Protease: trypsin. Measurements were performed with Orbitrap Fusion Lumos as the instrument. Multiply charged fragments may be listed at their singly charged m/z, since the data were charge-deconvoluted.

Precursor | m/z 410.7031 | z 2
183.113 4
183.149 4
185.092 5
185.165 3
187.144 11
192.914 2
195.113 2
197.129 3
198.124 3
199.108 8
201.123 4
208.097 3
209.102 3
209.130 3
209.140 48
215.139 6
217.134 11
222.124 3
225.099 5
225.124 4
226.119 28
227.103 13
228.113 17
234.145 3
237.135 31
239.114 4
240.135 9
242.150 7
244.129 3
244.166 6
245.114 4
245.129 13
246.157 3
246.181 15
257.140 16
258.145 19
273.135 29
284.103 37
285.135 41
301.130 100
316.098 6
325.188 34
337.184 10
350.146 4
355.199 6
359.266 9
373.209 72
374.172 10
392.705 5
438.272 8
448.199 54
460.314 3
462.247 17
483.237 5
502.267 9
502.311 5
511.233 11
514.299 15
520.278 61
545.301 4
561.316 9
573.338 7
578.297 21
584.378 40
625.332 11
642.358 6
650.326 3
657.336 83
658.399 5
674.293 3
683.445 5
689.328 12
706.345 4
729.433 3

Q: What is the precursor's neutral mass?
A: From (m/z − 1.00728) × 2 we get 819.392 Da.

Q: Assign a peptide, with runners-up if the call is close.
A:
  NWFASPV (prob. 0.98)

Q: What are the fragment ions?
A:
215.139	y2 +PV
373.209	y4 +AS
520.278	y5 +F
301.130	b2 +NW
448.199	b3 +F
197.129	y2-H2O
355.199	y4-H2O
502.267	y5-H2O
284.103	b2-NH3
273.135	a2

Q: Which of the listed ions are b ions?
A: b2 and b3.